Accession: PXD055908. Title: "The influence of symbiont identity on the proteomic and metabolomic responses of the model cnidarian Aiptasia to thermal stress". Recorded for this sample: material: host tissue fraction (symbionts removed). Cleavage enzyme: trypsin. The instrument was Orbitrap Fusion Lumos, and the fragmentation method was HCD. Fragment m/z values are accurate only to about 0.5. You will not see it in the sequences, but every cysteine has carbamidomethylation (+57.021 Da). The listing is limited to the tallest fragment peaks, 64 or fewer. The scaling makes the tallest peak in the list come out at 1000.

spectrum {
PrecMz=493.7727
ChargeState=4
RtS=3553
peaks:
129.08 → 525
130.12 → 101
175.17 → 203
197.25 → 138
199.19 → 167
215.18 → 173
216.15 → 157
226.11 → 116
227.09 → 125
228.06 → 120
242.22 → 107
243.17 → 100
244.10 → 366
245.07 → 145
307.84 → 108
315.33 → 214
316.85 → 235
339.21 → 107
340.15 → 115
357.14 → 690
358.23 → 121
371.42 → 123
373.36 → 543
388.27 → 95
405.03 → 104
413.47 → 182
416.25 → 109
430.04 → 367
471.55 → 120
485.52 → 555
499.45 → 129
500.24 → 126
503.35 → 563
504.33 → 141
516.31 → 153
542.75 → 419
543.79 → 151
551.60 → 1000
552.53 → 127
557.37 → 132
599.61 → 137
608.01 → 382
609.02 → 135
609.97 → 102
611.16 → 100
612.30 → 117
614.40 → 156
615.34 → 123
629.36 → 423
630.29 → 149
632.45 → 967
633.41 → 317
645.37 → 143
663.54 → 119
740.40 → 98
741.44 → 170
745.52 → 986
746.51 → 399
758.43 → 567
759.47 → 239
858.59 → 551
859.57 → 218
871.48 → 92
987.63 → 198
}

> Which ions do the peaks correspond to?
[(175.17, "y1+"), (416.25, "y3+"), (503.35, "y4+"), (632.45, "y5+"), (316.85, "y5++"), (745.52, "y6+"), (373.36, "y6++"), (858.59, "y7+"), (430.04, "y7++"), (987.63, "y8+"), (551.60, "y9++"), (608.01, "y10++"), (242.22, "b2+"), (629.36, "b6+"), (315.33, "b6++"), (758.43, "b7+"), (871.48, "b8+"), (612.30, "b6-NH3+"), (740.40, "b7-H2O+"), (614.40, "b11++ or y5-H2O+"), (504.33, "y4+ 13C"), (630.29, "b6+ 13C"), (633.41, "y5+ 13C"), (746.51, "y6+ 13C"), (759.47, "b7+ 13C"), (859.57, "y7+ 13C")]

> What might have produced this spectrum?
1. LKGTNDELNELLESLKR [0.99]

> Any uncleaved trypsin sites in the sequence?
2 skipped, after K2 and K16.

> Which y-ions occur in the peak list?
y1, y3, y4, y5, y6, y7, y8, y9 and y10.

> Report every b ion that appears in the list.
b2, b6, b7 and b8.